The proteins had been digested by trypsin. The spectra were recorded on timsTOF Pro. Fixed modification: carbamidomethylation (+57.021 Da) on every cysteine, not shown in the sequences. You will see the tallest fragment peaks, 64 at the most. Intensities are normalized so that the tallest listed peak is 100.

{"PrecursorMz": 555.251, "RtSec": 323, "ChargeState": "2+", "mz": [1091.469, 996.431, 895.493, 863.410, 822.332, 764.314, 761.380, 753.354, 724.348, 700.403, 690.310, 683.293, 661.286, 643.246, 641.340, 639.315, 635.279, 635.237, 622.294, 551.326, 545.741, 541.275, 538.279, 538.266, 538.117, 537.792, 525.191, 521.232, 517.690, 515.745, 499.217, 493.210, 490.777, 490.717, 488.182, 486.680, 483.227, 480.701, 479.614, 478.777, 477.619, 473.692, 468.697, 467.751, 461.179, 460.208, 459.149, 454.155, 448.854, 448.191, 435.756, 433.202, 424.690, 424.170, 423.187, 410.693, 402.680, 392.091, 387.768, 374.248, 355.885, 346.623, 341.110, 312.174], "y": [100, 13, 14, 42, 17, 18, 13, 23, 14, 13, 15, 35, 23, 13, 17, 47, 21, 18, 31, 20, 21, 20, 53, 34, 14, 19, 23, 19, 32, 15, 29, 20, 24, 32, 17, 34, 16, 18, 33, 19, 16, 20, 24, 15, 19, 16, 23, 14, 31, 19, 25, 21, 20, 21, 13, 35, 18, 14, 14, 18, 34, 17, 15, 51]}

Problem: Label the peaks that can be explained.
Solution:
y2: 312.174
b4-NH3: 454.155
y4-NH3: 521.232
y4: 538.279
y5-NH3: 622.294
y5: 639.315
y6: 753.354
y7-H2O: 863.410
y8: 996.431

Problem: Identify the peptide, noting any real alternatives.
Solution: [Acetyl]-ADQNTPEHR (confidence 99%)

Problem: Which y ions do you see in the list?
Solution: y2, y4, y5, y6 and y8.

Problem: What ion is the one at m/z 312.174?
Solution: That's y2 at m/z 312.174, in other words the last 2 residues (HR), charge 1+.

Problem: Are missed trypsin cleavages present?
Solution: None.

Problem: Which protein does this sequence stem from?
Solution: Energy transducer TonB (CA606_09525, A0A290MLA2), residues 2 to 10.